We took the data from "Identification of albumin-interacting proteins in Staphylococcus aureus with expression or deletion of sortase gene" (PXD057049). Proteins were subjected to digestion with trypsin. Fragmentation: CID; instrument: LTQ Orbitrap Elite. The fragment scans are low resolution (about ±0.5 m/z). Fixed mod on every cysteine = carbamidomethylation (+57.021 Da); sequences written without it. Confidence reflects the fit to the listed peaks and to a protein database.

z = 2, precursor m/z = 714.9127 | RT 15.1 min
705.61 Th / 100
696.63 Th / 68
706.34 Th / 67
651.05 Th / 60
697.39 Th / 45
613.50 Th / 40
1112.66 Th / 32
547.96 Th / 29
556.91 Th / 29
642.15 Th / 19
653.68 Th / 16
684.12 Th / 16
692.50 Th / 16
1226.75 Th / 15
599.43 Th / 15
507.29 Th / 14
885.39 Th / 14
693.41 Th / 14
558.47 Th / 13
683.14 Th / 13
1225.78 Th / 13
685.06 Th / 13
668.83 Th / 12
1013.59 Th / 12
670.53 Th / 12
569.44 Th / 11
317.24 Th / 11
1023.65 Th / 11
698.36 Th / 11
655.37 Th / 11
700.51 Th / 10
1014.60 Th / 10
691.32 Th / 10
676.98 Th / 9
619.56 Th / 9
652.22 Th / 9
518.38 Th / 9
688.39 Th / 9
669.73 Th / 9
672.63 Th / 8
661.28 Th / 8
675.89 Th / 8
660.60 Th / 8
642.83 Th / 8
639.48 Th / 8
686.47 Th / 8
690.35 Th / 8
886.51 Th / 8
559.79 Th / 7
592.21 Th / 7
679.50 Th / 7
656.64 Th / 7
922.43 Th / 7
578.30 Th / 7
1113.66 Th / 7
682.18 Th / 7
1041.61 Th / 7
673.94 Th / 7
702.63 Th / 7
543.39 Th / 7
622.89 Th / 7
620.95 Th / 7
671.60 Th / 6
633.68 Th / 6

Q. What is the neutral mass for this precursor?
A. 1427.811 Da, where the mass equals 2 times (m/z − 1.00728).

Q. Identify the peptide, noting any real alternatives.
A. ALETARNEKVIGK (0.99)

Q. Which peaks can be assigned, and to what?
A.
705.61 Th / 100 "precursor-H2O^2"
696.63 Th / 68 "?"
706.34 Th / 67 "?"
651.05 Th / 60 "?"
697.39 Th / 45 "?"
613.50 Th / 40 "b11^2"
1112.66 Th / 32 "b10"
547.96 Th / 29 "?"
556.91 Th / 29 "b10^2"
642.15 Th / 19 "?"
653.68 Th / 16 "?"
684.12 Th / 16 "?"
692.50 Th / 16 "?"
1226.75 Th / 15 "y11-H2O"
599.43 Th / 15 "?"
507.29 Th / 14 "?"
885.39 Th / 14 "b8"
693.41 Th / 14 "?"
558.47 Th / 13 "y10^2"
683.14 Th / 13 "?"
1225.78 Th / 13 "b11"
685.06 Th / 13 "?"
668.83 Th / 12 "?"
1013.59 Th / 12 "b9"
670.53 Th / 12 "?"
569.44 Th / 11 "?"
317.24 Th / 11 "y3"
1023.65 Th / 11 "?"
698.36 Th / 11 "?"
655.37 Th / 11 "?"
700.51 Th / 10 "?"
1014.60 Th / 10 "?"
691.32 Th / 10 "?"
676.98 Th / 9 "?"
619.56 Th / 9 "?"
652.22 Th / 9 "?"
518.38 Th / 9 "?"
688.39 Th / 9 "?"
669.73 Th / 9 "?"
672.63 Th / 8 "?"
661.28 Th / 8 "?"
675.89 Th / 8 "?"
660.60 Th / 8 "?"
642.83 Th / 8 "?"
639.48 Th / 8 "?"
686.47 Th / 8 "?"
690.35 Th / 8 "?"
886.51 Th / 8 "b8 13C"
559.79 Th / 7 "?"
592.21 Th / 7 "?"
679.50 Th / 7 "y12^2"
656.64 Th / 7 "?"
922.43 Th / 7 "?"
578.30 Th / 7 "?"
1113.66 Th / 7 "b10 13C"
682.18 Th / 7 "?"
1041.61 Th / 7 "?"
673.94 Th / 7 "?"
702.63 Th / 7 "?"
543.39 Th / 7 "?"
622.89 Th / 7 "y11^2"
620.95 Th / 7 "?"
671.60 Th / 6 "?"
633.68 Th / 6 "?"

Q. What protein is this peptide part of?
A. Isoleucine--tRNA ligase (ileS, P41972), residues 811 to 823 (shared; other genes: 1).

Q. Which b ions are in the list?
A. b8, b9, b10 and b11.

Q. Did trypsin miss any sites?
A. No cut occurred after R6 and K9, so the count is 2.